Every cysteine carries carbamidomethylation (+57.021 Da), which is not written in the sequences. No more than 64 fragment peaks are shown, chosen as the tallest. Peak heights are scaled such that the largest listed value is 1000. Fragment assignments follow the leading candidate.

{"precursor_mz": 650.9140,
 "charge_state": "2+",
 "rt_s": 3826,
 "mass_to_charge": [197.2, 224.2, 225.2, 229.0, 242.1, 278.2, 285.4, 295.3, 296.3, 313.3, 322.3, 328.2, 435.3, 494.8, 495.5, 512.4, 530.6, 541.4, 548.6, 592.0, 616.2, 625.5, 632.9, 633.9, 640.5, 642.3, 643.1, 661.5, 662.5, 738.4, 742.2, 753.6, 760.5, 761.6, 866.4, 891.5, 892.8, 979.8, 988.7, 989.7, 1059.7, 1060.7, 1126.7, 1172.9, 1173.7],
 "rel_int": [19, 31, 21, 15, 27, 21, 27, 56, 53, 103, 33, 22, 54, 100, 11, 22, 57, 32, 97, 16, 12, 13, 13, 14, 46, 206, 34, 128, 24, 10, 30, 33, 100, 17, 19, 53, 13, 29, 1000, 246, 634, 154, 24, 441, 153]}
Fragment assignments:
b2-H2O 224.2
b2 242.1
a3 285.4
b3-H2O 295.3
b3 313.3
y2 322.3
y3 435.3
y8++ 494.8
b5 541.4
y4 548.6
b6 640.5
precursor-H2O++ 642.3
y5 661.5
y5 M+1 662.5
b7 753.6
y6 760.5
y6 M+1 761.6
y7 891.5
b9 979.8
y8 988.7
y8 M+1 989.7
y9 1059.7
y9 M+1 1060.7
b10 1126.7
y10 1172.9
y10 M+1 1173.7
Proposed sequence: KLAPMVIILFR (confidence 0.99)
Mods: none; Chemical formula: C63H109N15O12S; Calculated mass: 1299.8101 Da; Mass error: +2.6 ppm; Cleavage: one end was not made by the enzyme

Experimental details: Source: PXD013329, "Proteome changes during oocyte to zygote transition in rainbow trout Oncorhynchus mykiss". Taxonomy: Oncorhynchus mykiss. Sample details: material: egg; extract: 1% SDS lysate, in-gel trypsin digest. Protease used: trypsin. Instrument: LTQ Orbitrap Elite (fragmentation by CID). Fragment masses are of low resolution, good to about 0.5 m/z.